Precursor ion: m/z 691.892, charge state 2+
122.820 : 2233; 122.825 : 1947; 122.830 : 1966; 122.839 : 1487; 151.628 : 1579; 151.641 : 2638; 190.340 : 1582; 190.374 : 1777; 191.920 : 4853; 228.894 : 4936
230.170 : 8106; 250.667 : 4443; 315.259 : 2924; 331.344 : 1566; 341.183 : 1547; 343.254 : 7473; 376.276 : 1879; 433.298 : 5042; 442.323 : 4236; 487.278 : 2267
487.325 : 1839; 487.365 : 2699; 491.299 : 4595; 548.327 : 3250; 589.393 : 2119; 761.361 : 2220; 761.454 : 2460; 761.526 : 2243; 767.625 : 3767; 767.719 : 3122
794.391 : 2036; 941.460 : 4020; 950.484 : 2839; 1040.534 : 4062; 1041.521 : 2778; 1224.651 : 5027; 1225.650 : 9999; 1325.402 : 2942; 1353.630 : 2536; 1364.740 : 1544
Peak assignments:
ion	m/z
intact tag	230.17
b1	343.25
y2	433.30
b2	442.32
y7	1040.53
y6	941.46
y3	548.33
a1	315.26
b6	950.48
b3	589.39
y5	794.39
y1	376.28
Suggested sequence: [+229.1629]-IVFMDDGK[+229.1629] (confidence 99%)
Elemental formula: C57[13C]8H105N11[15N]2O17S | Intensity explained: 37% | Bonds covered: 6 of 7 | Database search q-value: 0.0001 | Neutral mass: 1381.769 Da

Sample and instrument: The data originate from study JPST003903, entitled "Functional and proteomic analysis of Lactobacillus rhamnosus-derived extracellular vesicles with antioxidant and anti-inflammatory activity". The sample under study is from Lacticaseibacillus rhamnosus. Experimental condition: strain: BS-Pro-8 (KCTC 15876BP); material: bacterial vesicles (extracellular vesicles and cell-derived vesicles, pooled); method: TMT 6-plex, nano-LC C18, Orbitrap Exploris 480; tmt channels: extracellular vesicles and cell-derived vesicles. Enzyme used for proteolysis: trypsin. For these spectra the fragmentation method was HCD.